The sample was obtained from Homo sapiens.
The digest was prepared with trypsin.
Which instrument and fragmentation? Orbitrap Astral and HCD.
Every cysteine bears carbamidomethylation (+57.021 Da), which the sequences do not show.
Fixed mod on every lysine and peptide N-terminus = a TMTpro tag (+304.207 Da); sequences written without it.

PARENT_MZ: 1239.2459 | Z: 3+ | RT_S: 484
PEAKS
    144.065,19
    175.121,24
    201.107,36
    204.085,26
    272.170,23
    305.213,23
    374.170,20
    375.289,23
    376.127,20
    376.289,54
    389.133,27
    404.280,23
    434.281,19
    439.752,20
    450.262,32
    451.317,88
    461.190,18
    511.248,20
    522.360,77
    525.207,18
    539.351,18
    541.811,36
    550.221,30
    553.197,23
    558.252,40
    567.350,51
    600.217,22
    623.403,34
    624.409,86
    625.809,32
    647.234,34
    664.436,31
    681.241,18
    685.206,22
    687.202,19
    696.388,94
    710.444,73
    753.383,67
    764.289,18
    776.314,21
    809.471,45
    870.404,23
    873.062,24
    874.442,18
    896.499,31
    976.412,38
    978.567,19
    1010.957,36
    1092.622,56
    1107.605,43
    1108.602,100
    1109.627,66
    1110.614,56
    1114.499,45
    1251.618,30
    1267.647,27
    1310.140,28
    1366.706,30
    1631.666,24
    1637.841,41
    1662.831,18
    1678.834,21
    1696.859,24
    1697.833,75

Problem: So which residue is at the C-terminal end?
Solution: Lysine, symbol K.

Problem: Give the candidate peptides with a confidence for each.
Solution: VYELSNVQEDSQPMCYSNCPDGQSTAK, confident

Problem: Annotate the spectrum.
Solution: b3 = 696.388 | y1 = 451.317 | y2 = 522.360 | y4 = 710.444 | b7 = 1109.627 | a1 = 376.289 | b2 = 567.350 | b4 = 809.471 | y8 = 1107.605 | y3 = 623.403 | y9-17^2+ = 625.809 | b5 = 896.499 | b9 = 1366.706 | internal PMC = 389.133 | y9 = 1267.647 | b12 = 1696.859 | b1 = 404.280 | cleaved tag = 305.213 | b12-18 = 1678.834 | y6-17^2+ = 439.752 | internal GQST = 374.170 | a2 = 539.351